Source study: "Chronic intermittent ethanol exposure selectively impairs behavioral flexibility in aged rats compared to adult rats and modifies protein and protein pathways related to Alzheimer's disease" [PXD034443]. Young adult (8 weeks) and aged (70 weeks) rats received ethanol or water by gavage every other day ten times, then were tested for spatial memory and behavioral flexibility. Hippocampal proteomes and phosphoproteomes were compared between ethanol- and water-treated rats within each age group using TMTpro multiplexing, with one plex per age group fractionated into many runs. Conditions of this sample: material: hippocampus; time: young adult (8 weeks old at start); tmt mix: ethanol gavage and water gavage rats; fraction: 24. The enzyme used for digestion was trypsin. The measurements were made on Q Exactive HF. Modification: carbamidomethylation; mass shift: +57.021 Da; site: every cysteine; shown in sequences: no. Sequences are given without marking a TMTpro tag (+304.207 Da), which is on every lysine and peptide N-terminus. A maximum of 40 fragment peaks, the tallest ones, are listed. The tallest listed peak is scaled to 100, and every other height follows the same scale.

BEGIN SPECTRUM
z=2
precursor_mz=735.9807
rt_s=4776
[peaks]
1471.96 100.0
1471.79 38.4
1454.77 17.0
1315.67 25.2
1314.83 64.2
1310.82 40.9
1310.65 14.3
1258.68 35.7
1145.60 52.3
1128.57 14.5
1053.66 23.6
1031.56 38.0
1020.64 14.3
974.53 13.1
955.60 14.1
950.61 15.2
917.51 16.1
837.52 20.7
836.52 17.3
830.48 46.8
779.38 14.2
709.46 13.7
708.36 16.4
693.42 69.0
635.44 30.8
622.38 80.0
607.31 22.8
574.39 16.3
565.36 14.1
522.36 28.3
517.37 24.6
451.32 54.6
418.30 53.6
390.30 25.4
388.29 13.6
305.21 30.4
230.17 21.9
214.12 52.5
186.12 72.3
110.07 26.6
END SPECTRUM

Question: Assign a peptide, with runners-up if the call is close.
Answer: IVGYVLAK
Conf.: firm

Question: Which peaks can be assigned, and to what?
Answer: 451.32 [y(1)], 522.36 [y(2)], 635.44 [y(3)], 1053.66 [y(7)], 418.30 [b(1)], 517.37 [b(2)], 574.39 [b(3)], 836.52 [b(5)], 1020.64 [b(7)], 390.30 [a(1)], 305.21 [whole tag]

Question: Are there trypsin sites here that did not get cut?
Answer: No missed cleavages.